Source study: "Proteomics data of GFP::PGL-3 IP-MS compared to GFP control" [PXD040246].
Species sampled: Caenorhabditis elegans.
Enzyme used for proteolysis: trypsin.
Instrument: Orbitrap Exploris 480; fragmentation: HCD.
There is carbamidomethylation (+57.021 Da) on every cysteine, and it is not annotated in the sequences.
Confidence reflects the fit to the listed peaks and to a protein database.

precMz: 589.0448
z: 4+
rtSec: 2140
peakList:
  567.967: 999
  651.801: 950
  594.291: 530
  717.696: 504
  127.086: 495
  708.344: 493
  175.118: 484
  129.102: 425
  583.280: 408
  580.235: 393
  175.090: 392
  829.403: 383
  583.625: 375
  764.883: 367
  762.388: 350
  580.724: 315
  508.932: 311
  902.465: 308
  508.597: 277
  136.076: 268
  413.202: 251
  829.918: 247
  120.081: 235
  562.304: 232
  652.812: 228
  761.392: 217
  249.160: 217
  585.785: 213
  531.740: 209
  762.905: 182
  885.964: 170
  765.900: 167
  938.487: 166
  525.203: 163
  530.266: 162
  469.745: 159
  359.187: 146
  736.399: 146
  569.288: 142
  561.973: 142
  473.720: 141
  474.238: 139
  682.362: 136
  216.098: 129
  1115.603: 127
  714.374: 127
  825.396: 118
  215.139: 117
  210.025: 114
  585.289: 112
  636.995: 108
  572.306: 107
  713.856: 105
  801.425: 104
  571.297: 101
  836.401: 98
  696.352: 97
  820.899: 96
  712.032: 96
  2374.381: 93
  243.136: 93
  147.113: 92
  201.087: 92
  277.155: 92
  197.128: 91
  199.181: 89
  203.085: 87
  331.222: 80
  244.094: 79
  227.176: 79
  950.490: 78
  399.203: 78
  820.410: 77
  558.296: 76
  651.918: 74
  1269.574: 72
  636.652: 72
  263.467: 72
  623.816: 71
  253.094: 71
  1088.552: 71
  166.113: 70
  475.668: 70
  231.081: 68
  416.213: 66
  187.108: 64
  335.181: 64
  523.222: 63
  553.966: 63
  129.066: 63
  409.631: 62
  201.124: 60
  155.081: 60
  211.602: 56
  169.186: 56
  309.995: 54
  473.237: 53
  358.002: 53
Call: AMKDHLELIDQLNDEQERR, 0.99
PTMs: none
Calculated monoisotopic mass: 2352.1492 Da
Precursor error: +0.4 ppm
Cleavages seen: 14 of 18
Species: Caenorhabditis elegans
Neutral mass: 2352.150 Da
Marked peaks:
y2^2+: 166.113
a2: 175.090
y1: 175.118
b2: 203.085
y2: 331.222
y5^2+: 359.187
b7^2+: 413.202
b8^2+: 469.745
y7^2+: 473.720
y8^2+: 530.266
y4-17: 571.297
y9-18^2+: 585.289
y9-17^2+: 585.785
y9^2+: 594.291
y15^3+: 636.652
y10^2+: 651.801
b6: 696.352
y11^2+: 708.344
y17^3+: 717.696
b13^2+: 761.392
y12^2+: 764.883
y13-18^2+: 820.410
y13-17^2+: 820.899
b7: 825.396
y13^2+: 829.403
y14^2+: 885.964
b8: 938.487